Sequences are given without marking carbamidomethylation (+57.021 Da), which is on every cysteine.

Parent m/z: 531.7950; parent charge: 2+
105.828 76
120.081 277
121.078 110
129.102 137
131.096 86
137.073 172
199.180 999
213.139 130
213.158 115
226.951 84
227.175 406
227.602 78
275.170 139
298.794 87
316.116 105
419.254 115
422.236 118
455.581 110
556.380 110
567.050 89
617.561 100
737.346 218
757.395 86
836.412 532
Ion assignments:
  275.170 y2
  422.236 y3
  737.346 y6
  836.412 y7
  227.175 b2
  129.102 y1-H2O
  199.180 a2
  213.158 internal IV
  120.081 imm F
Peptide: LIVDEAFQK (0.98)
PTMs: none | Elemental formula: C49H79N11O15 | Monoisotopic mass: 1061.5757 Da | Matched intensity: 66% | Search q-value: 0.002 | Source protein: Uncharacterized protein (LOC112285932, A0A2K1K6D3) | Taxon: Physcomitrium patens | Observed mass: 1061.575 Da | Stretches of unproven order: D4-A6, Q8-K9

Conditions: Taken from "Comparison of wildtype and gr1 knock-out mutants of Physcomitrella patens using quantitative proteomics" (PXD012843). The origin of the sample is Physcomitrium patens. Sample conditions: material: protonema; treatment: high light; time: 1 h; mixed genotypes: wild type background (plastid roGFP2 sensor line) and gr1 knockout. Cleaved with trypsin. Spectra were acquired by HCD fragmentation; the instrument was Q Exactive.